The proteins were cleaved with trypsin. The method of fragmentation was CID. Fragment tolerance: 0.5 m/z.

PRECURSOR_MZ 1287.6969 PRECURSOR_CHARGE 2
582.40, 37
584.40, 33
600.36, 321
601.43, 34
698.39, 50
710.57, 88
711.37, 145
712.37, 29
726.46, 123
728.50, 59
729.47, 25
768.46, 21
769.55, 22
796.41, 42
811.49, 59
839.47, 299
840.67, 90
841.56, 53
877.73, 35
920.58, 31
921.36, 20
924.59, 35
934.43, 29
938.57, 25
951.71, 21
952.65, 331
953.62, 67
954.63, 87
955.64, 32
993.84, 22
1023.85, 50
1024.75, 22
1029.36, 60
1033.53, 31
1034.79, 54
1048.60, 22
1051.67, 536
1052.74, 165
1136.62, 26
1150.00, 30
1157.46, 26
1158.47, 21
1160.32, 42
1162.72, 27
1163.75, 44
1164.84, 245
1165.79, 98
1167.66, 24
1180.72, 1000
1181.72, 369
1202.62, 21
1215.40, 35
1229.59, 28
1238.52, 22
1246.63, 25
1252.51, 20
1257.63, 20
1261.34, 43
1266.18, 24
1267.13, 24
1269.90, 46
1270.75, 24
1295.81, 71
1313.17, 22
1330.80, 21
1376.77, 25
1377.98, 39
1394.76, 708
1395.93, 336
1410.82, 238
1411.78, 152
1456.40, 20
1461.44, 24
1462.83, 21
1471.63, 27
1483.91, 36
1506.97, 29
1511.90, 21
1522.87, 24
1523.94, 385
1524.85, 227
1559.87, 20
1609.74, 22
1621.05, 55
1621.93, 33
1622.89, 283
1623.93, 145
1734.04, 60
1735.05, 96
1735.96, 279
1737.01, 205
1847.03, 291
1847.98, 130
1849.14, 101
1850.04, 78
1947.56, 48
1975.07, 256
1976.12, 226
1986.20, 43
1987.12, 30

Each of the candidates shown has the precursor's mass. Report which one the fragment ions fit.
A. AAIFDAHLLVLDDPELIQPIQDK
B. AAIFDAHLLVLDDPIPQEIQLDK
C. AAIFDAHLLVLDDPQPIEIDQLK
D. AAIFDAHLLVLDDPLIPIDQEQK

The peptide is AAIFDAHLLVLDDPELIQPIQDK (A). Matched ions (b and y): 30 for A, 22 for B, 23 for C and 21 for D.

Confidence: high
Fragment ions: y5-H2O 582.40; y5 600.36; y5 isotope 601.43; a7 698.39; y6-NH3 711.37; y6-NH3 isotope 712.37; b7 726.46; y6 728.50; y6 isotope 729.47; a8 811.49; b8 839.47; y7 841.56; a9 924.59; b9 952.65; b9 isotope 953.62; y8 954.63; y8 isotope 955.64; b10 1051.67; b10 isotope 1052.74; y20 2+ 1160.32; y10-H2O 1162.72; y10-NH3 1163.75; b11 1164.84; b11 isotope 1165.79; y10 1180.72; y10 isotope 1181.72; y11 1295.81; b13-H2O 1376.77; b13 1394.76; b13 isotope 1395.93; y12 1410.82; y12 isotope 1411.78; y13 1523.94; y13 isotope 1524.85; y14 1622.89; y14 isotope 1623.93; b16 1734.04; y15 1735.96; y15 isotope 1737.01; b17 1847.03; b17 isotope 1847.98; b18 1975.07; b18 isotope 1976.12; y17 1986.20; y17 isotope 1987.12